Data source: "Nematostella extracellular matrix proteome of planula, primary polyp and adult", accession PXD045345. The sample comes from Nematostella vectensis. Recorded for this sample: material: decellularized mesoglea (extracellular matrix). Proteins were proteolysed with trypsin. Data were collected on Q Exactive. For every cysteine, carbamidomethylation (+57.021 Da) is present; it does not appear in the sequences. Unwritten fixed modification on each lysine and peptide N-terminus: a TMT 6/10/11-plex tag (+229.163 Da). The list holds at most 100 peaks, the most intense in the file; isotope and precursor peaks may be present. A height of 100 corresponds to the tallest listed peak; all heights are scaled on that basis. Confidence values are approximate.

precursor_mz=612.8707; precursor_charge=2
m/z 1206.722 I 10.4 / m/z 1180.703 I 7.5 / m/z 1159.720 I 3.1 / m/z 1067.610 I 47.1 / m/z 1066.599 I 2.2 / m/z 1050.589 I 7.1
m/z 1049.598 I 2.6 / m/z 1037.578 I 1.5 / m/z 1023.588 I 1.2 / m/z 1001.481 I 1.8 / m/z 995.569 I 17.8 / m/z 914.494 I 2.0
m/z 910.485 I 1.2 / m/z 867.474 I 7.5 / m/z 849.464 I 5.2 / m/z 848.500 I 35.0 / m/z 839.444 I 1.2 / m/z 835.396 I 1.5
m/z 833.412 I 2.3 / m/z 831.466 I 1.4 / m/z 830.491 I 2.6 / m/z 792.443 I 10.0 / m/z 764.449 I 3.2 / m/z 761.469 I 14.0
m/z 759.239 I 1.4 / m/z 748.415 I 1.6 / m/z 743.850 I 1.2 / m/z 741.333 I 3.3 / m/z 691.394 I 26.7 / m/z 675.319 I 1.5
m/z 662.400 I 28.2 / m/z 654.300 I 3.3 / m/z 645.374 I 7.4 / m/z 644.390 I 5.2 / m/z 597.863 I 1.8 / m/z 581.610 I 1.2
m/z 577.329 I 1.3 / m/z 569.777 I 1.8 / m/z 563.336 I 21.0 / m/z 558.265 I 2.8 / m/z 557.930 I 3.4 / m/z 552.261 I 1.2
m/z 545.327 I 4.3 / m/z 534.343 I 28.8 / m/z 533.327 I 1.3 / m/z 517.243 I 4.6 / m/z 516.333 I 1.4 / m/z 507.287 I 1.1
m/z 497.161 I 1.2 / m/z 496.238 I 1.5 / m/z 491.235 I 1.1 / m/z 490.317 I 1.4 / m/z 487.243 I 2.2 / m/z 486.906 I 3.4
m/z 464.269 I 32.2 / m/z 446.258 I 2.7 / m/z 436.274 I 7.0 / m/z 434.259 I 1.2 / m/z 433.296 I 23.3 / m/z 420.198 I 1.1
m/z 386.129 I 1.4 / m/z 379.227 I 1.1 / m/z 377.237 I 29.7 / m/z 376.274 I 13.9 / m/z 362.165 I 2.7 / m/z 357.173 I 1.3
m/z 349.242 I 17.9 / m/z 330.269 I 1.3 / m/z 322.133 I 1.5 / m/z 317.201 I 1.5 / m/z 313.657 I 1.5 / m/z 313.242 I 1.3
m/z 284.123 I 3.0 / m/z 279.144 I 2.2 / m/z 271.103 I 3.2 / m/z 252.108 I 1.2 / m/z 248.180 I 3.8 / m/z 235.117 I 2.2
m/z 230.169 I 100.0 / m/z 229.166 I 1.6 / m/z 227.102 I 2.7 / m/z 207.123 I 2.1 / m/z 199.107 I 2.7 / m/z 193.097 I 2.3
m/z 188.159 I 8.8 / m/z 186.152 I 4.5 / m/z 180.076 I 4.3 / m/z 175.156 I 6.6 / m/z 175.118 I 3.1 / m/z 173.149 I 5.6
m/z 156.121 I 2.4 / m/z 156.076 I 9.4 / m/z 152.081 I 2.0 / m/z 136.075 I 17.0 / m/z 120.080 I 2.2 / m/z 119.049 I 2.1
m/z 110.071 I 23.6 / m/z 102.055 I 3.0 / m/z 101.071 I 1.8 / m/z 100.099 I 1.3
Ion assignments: y1 +K at 376.274, y2 +G at 433.296, y3 +T at 534.343, y4 +Q at 662.400, y5 +V at 761.469, y6 +S at 848.500, b1 +F at 377.237, b2 +S at 464.269, b3 +V at 563.336, b4 +Q at 691.394, b5 +T at 792.443, b6 +G at 849.464, y3-H2O at 516.333, y4-H2O at 644.390, y4-NH3 at 645.374, y6-H2O at 830.491, b2-H2O at 446.258, b3-H2O at 545.327, a1 at 349.242, a2 at 436.274, a5 at 764.449, immonium Q at 101.071, immonium F at 120.080, tag ion at 230.169
Possible peptides:
#1 FSVQTGK - confident
Modified residues: only the fixed ones | Molecular formula: C50[13C]8H95N11[15N]2O15 | Calculated mass: 1223.7280 Da | Precursor mass error: -0.9 ppm | Matched intensity: 59% | Bond coverage: 6 of 6 | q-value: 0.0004 | Taxon: Nematostella vectensis